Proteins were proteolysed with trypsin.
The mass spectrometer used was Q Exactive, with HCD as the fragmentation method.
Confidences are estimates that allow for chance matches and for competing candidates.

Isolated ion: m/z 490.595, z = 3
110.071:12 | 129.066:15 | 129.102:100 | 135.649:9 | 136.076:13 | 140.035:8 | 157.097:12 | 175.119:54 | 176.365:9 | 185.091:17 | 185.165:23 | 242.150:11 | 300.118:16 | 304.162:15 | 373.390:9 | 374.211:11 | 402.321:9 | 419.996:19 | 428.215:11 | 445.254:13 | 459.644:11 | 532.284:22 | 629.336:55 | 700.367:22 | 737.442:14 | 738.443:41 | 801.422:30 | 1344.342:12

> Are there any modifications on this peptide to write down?
None to report.

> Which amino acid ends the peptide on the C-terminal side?
Arginine, i.e. R.

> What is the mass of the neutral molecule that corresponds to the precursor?
The expression (m/z − 1.00728) × 3 evaluates to 1468.763 Da.

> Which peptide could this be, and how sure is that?
GALPSDKTAPSAAQR
Posterior probability: 0.99

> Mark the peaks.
{"129.066": "b(2)", "175.119": "y(1)", "242.150": "b(3)", "300.118": "int. PSD", "374.211": "y(3)", "428.215": "int. PSDK", "445.254": "y(4)", "532.284": "y(5)", "629.336": "y(6)", "700.367": "y(7)", "801.422": "y(8)"}

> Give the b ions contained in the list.
b2 and b3.

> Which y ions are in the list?
y1, y3, y4, y5, y6, y7 and y8.